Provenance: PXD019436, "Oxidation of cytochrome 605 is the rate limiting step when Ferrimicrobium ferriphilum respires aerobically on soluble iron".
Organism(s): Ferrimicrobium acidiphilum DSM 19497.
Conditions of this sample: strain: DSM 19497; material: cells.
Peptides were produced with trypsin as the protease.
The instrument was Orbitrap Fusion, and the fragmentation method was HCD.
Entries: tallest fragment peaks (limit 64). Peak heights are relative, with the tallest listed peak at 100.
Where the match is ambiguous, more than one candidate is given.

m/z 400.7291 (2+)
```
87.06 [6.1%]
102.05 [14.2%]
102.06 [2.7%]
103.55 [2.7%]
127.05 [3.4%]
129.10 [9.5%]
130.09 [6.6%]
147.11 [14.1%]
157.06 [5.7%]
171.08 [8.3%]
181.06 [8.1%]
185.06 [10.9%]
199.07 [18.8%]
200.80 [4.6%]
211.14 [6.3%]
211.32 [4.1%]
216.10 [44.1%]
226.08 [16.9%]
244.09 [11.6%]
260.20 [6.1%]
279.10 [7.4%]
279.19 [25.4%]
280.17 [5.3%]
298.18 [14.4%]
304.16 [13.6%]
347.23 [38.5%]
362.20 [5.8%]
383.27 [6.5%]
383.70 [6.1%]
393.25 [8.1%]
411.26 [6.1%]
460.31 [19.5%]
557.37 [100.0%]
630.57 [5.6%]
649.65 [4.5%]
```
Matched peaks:
mz,ion
87.06,a1
102.05,imm(E)
129.10,y1-18
130.09,y1-17
147.11,y1
211.14,int(PL)
216.10,a2
226.08,b2-18
244.09,b2
260.20,y2
279.19,y5^2
280.17,int(PLS-18)
298.18,int(PLS)
347.23,y3
411.26,int(PLSL)
460.31,y4
557.37,y5
Rank 1: NEPLSLK
Reliability: 99%
Runners-up: none
Mods: none; Calculated monoisotopic mass: 799.4440 Da; Precursor error: -0.4 ppm; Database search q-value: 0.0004; Protein: Bacterial extracellular solute-binding protein (FEAC_02050, A0A0D8FX36); Neutral mass: 799.444 Da